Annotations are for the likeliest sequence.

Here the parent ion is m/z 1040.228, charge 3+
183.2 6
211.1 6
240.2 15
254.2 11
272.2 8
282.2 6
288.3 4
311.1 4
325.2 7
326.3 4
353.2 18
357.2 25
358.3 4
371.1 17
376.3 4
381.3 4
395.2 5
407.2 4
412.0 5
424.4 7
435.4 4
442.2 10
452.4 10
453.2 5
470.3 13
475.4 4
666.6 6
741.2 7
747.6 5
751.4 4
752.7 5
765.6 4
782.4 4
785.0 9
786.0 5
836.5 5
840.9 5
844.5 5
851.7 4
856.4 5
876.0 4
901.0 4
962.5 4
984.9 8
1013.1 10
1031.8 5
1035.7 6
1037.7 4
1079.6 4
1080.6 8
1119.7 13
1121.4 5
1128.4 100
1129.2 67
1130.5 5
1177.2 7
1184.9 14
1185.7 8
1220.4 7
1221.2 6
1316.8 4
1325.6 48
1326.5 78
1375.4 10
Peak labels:
y9 844.5
y16(2+) 785.0
y22(2+) 1079.6
y23(2+) 1128.4
y24(2+) 1184.9
y25(2+) 1220.4
y27(2+) 1325.6
b3 272.2
b4 371.1
b5 470.3
b8 751.4
b22(2+) 1080.6
y14-NH3 1326.5
b3-H2O 254.2
b4-H2O 353.2
b5-H2O 452.4
a5 442.2
Shortlist:
- IGTVVPLALPPPRPAAPQAPDTDAAQAAEAGR	90%
PTMs: none
Share of listed intensity explained: 51%
Bonds covered: 10 of 31
Observed mass: 3117.662 Da
Order not fixed by the main ion series: I1-T3, P6-L7, P11-A16, P17-T22, A24-R32

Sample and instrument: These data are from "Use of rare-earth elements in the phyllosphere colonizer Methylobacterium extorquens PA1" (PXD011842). The sample originates from Methylorubrum extorquens PA1. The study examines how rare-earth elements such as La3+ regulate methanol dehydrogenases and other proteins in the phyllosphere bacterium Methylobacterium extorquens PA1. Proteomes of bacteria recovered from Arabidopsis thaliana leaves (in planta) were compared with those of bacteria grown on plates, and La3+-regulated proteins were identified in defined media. Sample conditions: strain: PA1; material: bacterial cells. Proteolytic enzyme: trypsin. Instrument and fragmentation method: Orbitrap Fusion, HCD. Fragment tolerance: 0.5 m/z.